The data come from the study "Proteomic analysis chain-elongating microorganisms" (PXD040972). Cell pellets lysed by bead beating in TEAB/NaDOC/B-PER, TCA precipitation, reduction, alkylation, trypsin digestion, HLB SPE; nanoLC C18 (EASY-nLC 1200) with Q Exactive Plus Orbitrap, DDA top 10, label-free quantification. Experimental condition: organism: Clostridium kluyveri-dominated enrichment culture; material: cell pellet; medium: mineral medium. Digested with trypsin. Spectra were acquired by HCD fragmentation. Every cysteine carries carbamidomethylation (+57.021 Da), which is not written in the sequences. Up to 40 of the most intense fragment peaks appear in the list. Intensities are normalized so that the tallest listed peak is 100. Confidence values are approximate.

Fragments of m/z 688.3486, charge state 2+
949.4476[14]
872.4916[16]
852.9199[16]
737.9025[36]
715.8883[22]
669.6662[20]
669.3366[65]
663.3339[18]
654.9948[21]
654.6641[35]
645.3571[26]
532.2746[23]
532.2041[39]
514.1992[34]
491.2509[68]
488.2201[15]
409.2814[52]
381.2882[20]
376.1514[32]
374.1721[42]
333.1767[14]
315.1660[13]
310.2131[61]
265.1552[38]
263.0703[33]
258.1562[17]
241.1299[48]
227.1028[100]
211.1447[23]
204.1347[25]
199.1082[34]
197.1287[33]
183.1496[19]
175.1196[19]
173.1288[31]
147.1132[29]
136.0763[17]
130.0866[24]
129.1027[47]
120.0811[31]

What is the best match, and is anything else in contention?
M(ox)DLQNILAQEGK 0.99

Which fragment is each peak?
[(129.1027, "y1-18"), (130.0866, "y1-17"), (147.1132, "y1"), (204.1347, "y2"), (263.0703, "b2"), (315.1660, "y3-18"), (333.1767, "y3"), (376.1514, "b3"), (532.2746, "y5"), (645.3571, "y6"), (872.4916, "y8")]

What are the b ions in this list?
b2 and b3.